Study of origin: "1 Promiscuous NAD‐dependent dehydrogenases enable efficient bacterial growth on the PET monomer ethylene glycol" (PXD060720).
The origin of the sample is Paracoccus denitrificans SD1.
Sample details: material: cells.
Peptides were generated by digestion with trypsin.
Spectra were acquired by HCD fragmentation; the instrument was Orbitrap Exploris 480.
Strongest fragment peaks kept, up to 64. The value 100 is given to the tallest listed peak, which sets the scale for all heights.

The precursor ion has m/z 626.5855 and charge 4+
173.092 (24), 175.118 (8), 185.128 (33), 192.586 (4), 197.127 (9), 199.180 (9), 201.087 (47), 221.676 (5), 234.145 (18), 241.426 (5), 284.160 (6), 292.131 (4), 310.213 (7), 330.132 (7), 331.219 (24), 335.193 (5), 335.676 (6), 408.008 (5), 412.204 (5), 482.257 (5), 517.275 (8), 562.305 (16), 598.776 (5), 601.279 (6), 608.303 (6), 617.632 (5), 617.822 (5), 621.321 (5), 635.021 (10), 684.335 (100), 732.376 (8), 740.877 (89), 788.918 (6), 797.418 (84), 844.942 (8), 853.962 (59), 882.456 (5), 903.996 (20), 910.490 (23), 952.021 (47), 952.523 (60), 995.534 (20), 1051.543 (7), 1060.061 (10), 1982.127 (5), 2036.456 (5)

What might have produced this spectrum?
1. ALAEESPVLLLDEVAAHLDADRR - 99%

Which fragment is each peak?
684.335,y12^2
740.877,y13^2
952.523,y17^2 M+1
853.962,y15^2
952.021,y17^2
201.087,internal-AE
185.128,b2
331.219,y2
173.092,internal-AE-CO
910.490,b9
995.534,y18^2
562.305,y10^2
1060.061,y19^2
635.021,y17^3
197.127,internal-PV
175.118,y1
732.376,y13-NH3^2
517.275,y4
844.942,y15-H2O^2
330.132,internal-AEE
1051.543,y19-NH3^2
310.213,internal-PVL
284.160,internal-SPV
788.918,y14-NH3^2
601.279,b6
617.822,y11-H2O^2
882.456,y7

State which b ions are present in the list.
b2, b6 and b9.

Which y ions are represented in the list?
y1, y2, y4, y7, y10, y12, y13, y15, y17, y18 and y19.

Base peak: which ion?
It is y12^2 at m/z 684.335: the last 12 residues (DEVAAHLDADRR), charge 2+.

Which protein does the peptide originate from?
DNA replication and repair protein RecF (recF, A1B5X5), residues 288 to 310.